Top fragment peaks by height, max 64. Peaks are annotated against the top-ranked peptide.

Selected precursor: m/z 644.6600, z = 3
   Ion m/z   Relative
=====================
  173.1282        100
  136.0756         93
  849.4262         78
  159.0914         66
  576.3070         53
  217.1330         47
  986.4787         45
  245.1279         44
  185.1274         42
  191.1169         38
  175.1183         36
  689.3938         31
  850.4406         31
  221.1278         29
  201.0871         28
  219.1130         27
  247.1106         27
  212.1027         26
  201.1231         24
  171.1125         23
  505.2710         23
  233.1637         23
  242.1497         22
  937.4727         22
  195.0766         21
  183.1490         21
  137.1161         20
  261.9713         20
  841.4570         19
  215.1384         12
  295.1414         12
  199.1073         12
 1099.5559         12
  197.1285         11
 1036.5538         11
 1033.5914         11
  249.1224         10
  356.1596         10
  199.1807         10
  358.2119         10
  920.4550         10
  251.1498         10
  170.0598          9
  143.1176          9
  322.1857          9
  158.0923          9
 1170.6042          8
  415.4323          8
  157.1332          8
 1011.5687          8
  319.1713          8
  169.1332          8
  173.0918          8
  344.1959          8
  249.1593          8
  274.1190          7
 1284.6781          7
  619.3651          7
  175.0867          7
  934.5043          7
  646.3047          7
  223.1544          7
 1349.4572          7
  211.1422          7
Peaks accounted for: 158.0923 [y1-NH3] | 175.1183 [y1] | 195.0766 [b2-NH3] | 212.1027 [b2] | 242.1497 [internal GLA] | 295.1414 [b3-H2O] | 319.1713 [y3] | 322.1857 [internal ALH] | 505.2710 [y5] | 576.3070 [y6] | 689.3938 [y7] | 849.4262 [y8] | 986.4787 [y9] | 1099.5559 [y10] | 1170.6042 [y11]
Proposed sequence: NPTFMGLALHC[+57.0215]IASVGSR as its M+1 isotope (90%)
Chemical formula: C83H135N25O24S2
Theoretical neutral mass: 1929.9553 Da
Cleavages seen: 10 of 17
From protein: AP-2 complex subunit alpha-2 (AP2A2, O94973)
Residues: 124-141
Organism: Homo sapiens
Order not fixed by the main ion series: N1-P2, T3-L7, S14-V15, G16-S17

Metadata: Sample: Homo sapiens. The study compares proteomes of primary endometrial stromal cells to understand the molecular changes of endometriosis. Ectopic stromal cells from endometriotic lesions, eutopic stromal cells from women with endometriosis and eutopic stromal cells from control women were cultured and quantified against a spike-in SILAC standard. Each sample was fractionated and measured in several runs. Peptides were produced with trypsin as the protease. Ion dissociation was performed by HCD.